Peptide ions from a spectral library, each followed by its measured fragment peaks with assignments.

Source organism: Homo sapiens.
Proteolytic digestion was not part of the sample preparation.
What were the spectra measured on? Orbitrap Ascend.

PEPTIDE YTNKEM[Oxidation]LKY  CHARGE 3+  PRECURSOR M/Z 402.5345
110.071/82|110.705/13|119.049/113|120.081/103|122.147/13|127.087/16|
129.054/19|129.066/51|129.102/387|129.108/30|132.081/26|132.102/42|
135.871/13|136.076/1000 (imm(Y))|141.786/16|147.044/55|150.059/17|155.082/16|
159.092/32|165.055/82|169.134/21|170.061/42|173.129/24|175.097/33|
177.113/39|181.061/17|182.081/79 (y1)|192.102/144|195.113/24|195.123/19|
198.076/21|198.123/19|202.087/30|203.140/25|209.092/30|216.098/54|
221.085/33|225.043/31|226.119/38|237.123/90 (a2)|239.149/27|242.187/26|
261.133/31|265.165/86|268.129/31|279.089/24|287.601/18|290.528/15|
292.785/18|295.103/31|310.177/79 (y2)|316.105/21|317.657/28|323.120/44|
323.670/22|327.202/140|344.639/18|353.152/19|353.199/40|381.207/44|
381.528/18|384.208/18|384.241/18|385.134/25|385.171/43|387.553/21|
394.152/59|396.865/18|414.221/28 (y6++)|419.213/30|438.199/35|439.243/51 (y7-CH4SO++)|
440.233/25|462.729/50 (y7-NH3++)|471.242/42 (y7++)|476.726/21|481.257/22|489.766/37|
507.296/23|513.754/32|518.265/27 (internal KEM[Oxidation]L)|529.321/46|537.254/164|538.250/46|
561.290/59|570.297/29 (y4)|634.310/26|635.340/24 (y5-CH4SO)|646.361/26|669.357/43|
681.329/27 (y5-H2O)|691.238/23|699.335/42 (y5)|704.379/33|763.440/40 (y6-CH4SO)|827.436/27 (y6)|
1042.525/186 (y8)|1204.639/140
Confidence: 99%

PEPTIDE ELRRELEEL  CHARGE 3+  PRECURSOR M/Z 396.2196
110.072/46|115.087/25|120.081/93|129.102/34|132.102/160 (y1)|136.076/66|
138.225/20|158.100/80|169.786/18|184.073/25|197.129/65|203.121/444|
212.103/24|219.448/23|231.116/102|241.083/27|243.134/64 (b2)|249.127/27|
251.121/107|254.162/32|255.122/62|264.175/25|265.155/46|278.172/26 (b4++)|
279.120/28|286.151/25 (internal RE)|327.968/21|328.696/53|357.190/33|370.619/25|
378.130/27|378.160/20|378.194/48|387.221/24|398.743/26|399.236/217 (b3)|
418.217/29|453.707/72|463.796/24|470.272/15|483.768/36|484.267/108|
490.469/24|493.240/81|505.775/25|513.745/61|513.789/56|518.278/37|
518.780/56|527.787/34|543.342/45|606.324/35|667.353/82 (b5-NH3)|684.379/454 (b5)|
769.468/147|898.511/401 (a7)|907.409/391|925.581/62|926.505/1000 (b7)|938.533/93|
978.950/40|1009.540/104|1027.556/771 (a8)|1036.416/33|1037.542/178 (b8-H2O)|1055.551/876 (b8)|
1146.174/33
Confidence: 98%

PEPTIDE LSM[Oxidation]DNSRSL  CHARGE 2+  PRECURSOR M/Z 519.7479
129.102/14|132.102/12 (y1)|136.076/11|141.102/11|149.045/278|150.045/13|
155.118/18|163.061/10|167.055/18|171.077/22|173.092/34|173.129/79 (a2)|
189.087/20|201.123/54 (b2)|217.081/12|219.134/23 (y2)|221.084/112|223.063/41|
225.043/16|226.155/12|235.075/24|263.070/12|265.020/11|281.051/1000|
283.030/15|297.192/16|299.062/312|326.965/55|330.148/14 (b3-H2O)|331.099/23|
341.018/117|344.977/152|354.144/14|355.070/13|357.672/14|359.028/67|
375.235/20 (y3)|405.222/16|410.686/11 (b7++)|411.179/33 (y7-NH3++)|412.201/16|415.037/349|
419.218/20|422.702/11|432.248/13|436.252/31|445.691/14 (b8-NH3++)|446.239/12|
462.268/68 (y4)|463.761/77|478.744/24|490.781/12|503.108/24|509.745/11|
511.298/20|511.793/46|536.234/13|570.240/11|576.310/155 (y5)|604.649/11|
637.298/26|691.338/321 (y6)|695.359/18|701.323/14|743.404/92|750.379/18|
773.427/21|774.370/208 (y7-CH4SO)|823.395/38|837.416/54|838.369/421 (y7)|841.370/18|
861.407/236 (y8-CH4SO)|871.506/19|883.506/23|891.482/16|907.397/69 (b8)|908.383/17 (y8-NH3)|
908.506/31|925.405/541 (y8)|935.391/42|938.426/134|974.489/70|1020.477/123|
1038.479/246
Confidence: 99%

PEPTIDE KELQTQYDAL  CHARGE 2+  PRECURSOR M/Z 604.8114
111.044/129|113.060/48|119.049/40|120.081/77|129.055/31|129.066/36|
129.103/99|131.070/30|132.102/155 (y1)|133.086/468|136.076/353 (imm(Y))|137.060/88|
137.746/27|155.071/209|159.077/80|173.129/53|175.097/48|177.113/156|
182.081/38|185.165/38|187.071/31|195.114/41|195.123/203|199.097/136|
201.946/27|203.140/188 (y2)|212.103/33|212.379/32|215.140/31|219.123/34|
219.280/30|230.114/42|235.144/237|239.149/202|242.150/36|243.122/161|
248.884/32|258.146/50 (b2)|261.124/36|263.140/37|265.777/32|279.098/106|
279.143/32|283.176/133|283.643/37|287.149/174|294.743/33|321.096/39|
327.202/69|331.176/69|347.181/36|350.136/57 (internal YDA)|367.198/50|371.230/112 (b3)|
375.202/70|449.224/44|463.216/48 (y4-H2O)|494.743/53 (b8-H2O++)|499.286/61 (b4)|508.205/52 (internal TQYD)|
537.539/50|582.326/47 (b5-H2O)|587.236/47|587.296/60|589.759/67|595.795/51|
702.124/44|707.640/57|711.364/67 (b6-NH3)|728.393/173 (b6)|883.391/63|891.460/99 (b7)|
947.393/356|995.421/204|1006.222/49|1006.487/537 (b8)|1077.527/183 (b9)|1207.607/1000
Confidence: 99%

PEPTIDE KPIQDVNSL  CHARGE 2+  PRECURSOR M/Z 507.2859
110.071/11|120.081/20|129.102/31|132.102/31 (y1)|136.076/33|157.097/14|
157.134/14|173.129/26|183.150/13|189.087/12|201.124/18 (y2-H2O)|214.086/10|
219.134/54 (y2)|226.156/11 (b2)|270.145/12|298.176/11|318.170/17|378.704/10|
451.259/10|475.769/12|493.208/13|498.305/29|538.282/10|553.298/14|
579.361/15|582.325/30 (b5)|634.329/34|635.334/78|651.265/16|664.371/11 (b6-NH3)|
670.357/12|676.401/10|681.392/54 (b6)|707.421/27|717.391/90|719.285/20|
733.383/13|753.392/13|776.443/16|778.411/15 (b7-NH3)|784.397/22|794.455/18|
795.437/87 (b7)|812.389/16|828.414/12|856.522/19|864.465/35 (b8-H2O)|865.452/17|
882.473/71 (b8)|885.501/39|899.539/81|996.542/25|1012.620/1000
Confidence: 99%

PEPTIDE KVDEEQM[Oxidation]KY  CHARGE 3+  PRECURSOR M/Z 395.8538
110.072/33|119.049/55|129.066/57|129.102/1000|130.050/36|132.102/48|
136.076/474 (imm(Y))|136.082/32|139.087/56|141.102/32|165.055/100|166.054/31|
167.082/50|182.081/101 (y1)|183.150/144|184.108/68|195.077/202|195.113/113|
199.108/36|200.176/88 (a2)|210.161/51 (b2-H2O)|211.145/33 (b2-NH3)|213.124/39|217.083/55|
219.134/31|221.961/38|228.171/84 (b2)|229.624/52|240.098/55|245.077/40|
246.134/125|254.161/54|259.075/37|276.139/189|284.133/35|293.151/44 (y2-NH3)|
301.682/46|310.176/293 (y2)|311.208/43|315.204/46 (a3)|316.656/41|320.161/52|
323.172/82|325.187/129 (b3-H2O)|326.173/63 (b3-NH3)|329.825/76|335.830/68|343.198/371 (b3)|
352.201/44|358.536/49|374.878/47|376.188/61|382.257/45|393.212/50 (y3-CH4SO)|
412.167/46|423.272/178|426.234/36|434.204/94|439.204/30 (y3-H2O)|444.246/181 (a4)|
453.247/42|454.229/96 (b4-H2O)|457.212/276 (y3)|461.702/72|461.772/34|472.240/269 (b4)|
474.235/115|475.768/63|497.287/32|503.263/53|504.246/484|504.623/35|
518.294/67|521.272/37 (y4-CH4SO)|567.259/133 (y4-H2O)|568.244/332 (y4-NH3)|569.273/44|572.287/57|
582.288/62|583.272/44 (b5-H2O)|585.271/37 (y4)|597.345/35|600.300/74|601.284/97 (b5)|
615.279/402|618.308/220|630.333/82|641.317/46|646.349/45|658.327/69|
661.364/76|679.278/82|713.315/40|726.308/205|733.385/33|812.379/35 (b7-CH4SO)|
823.329/105|1033.462/441|1050.490/221|1185.678/231
Confidence: 99%